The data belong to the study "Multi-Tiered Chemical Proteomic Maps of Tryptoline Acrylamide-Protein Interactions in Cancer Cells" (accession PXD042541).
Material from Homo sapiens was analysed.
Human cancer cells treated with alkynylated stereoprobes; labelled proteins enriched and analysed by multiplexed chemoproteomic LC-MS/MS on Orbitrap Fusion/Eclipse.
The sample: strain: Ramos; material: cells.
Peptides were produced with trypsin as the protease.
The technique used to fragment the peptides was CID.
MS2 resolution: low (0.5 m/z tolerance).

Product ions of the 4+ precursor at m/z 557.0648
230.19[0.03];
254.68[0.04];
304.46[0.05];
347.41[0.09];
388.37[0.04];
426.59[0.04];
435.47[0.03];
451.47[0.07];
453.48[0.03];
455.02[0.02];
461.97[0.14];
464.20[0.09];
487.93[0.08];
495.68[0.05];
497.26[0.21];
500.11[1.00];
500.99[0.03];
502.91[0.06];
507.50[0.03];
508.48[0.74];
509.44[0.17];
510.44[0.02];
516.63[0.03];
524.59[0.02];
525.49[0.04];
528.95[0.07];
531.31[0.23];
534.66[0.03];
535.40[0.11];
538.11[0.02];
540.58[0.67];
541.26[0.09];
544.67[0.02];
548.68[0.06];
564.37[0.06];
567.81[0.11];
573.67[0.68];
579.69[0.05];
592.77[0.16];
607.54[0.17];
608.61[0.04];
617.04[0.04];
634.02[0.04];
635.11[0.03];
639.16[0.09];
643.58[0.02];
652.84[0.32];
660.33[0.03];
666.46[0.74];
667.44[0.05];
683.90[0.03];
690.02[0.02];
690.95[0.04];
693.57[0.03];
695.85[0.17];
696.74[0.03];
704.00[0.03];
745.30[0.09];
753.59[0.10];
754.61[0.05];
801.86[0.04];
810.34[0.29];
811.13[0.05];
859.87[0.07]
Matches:
* NDPYK(tmtpro)PHPHDLVGK(tmtpro) (prob. 99%)
Modified residues: a TMTpro tag on K5 and a TMTpro tag on K14
Molecular formula: C89[13C]14H159N23[15N]4O27
Theoretical neutral mass: 2224.2250 Da
Explained intensity: 57%
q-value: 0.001
Protein match: Proto-oncogene c-Rel (REL, Q04864)
Species: Homo sapiens
Residues whose order the peaks leave open: N1-D2, P3-K5, P6-H7, P8-H9
Matched peaks:
230.19[0.03] (b_2);
254.68[0.04] (unassigned);
304.46[0.05] (unassigned);
347.41[0.09] (unassigned);
388.37[0.04] (unassigned);
426.59[0.04] (unassigned);
435.47[0.03] (unassigned);
451.47[0.07] (y_1);
453.48[0.03] (unassigned);
455.02[0.02] (unassigned);
461.97[0.14] (b_5²⁺);
464.20[0.09] (unassigned);
487.93[0.08] (unassigned);
495.68[0.05] (unassigned);
497.26[0.21] (unassigned);
500.11[1.00] (unassigned);
500.99[0.03] (unassigned);
502.91[0.06] (unassigned);
507.50[0.03] (unassigned);
508.48[0.74] (y_2);
509.44[0.17] (y_2+i);
510.44[0.02] (unassigned);
516.63[0.03] (unassigned);
524.59[0.02] (unassigned);
525.49[0.04] (unassigned);
528.95[0.07] (unassigned);
531.31[0.23] (unassigned);
534.66[0.03] (unassigned);
535.40[0.11] (y_7²⁺);
538.11[0.02] (unassigned);
540.58[0.67] (b_11³⁺);
541.26[0.09] (unassigned);
544.67[0.02] (unassigned);
548.68[0.06] (unassigned);
564.37[0.06] (unassigned);
567.81[0.11] (unassigned);
573.67[0.68] (b_12³⁺);
579.69[0.05] (unassigned);
592.77[0.16] (b_13³⁺);
607.54[0.17] (y_3);
608.61[0.04] (y_3+i);
617.04[0.04] (unassigned);
634.02[0.04] (unassigned);
635.11[0.03] (unassigned);
639.16[0.09] (unassigned);
643.58[0.02] (unassigned);
652.84[0.32] (y_9²⁺);
660.33[0.03] (unassigned);
666.46[0.74] (y_12³⁺);
667.44[0.05] (unassigned);
683.90[0.03] (unassigned);
690.02[0.02] (unassigned);
690.95[0.04] (unassigned);
693.57[0.03] (unassigned);
695.85[0.17] (b_9²⁺);
696.74[0.03] (unassigned);
704.00[0.03] (unassigned);
745.30[0.09] (unassigned);
753.59[0.10] (b_10²⁺);
754.61[0.05] (unassigned);
801.86[0.04] (unassigned);
810.34[0.29] (b_11²⁺);
811.13[0.05] (unassigned);
859.87[0.07] (unassigned)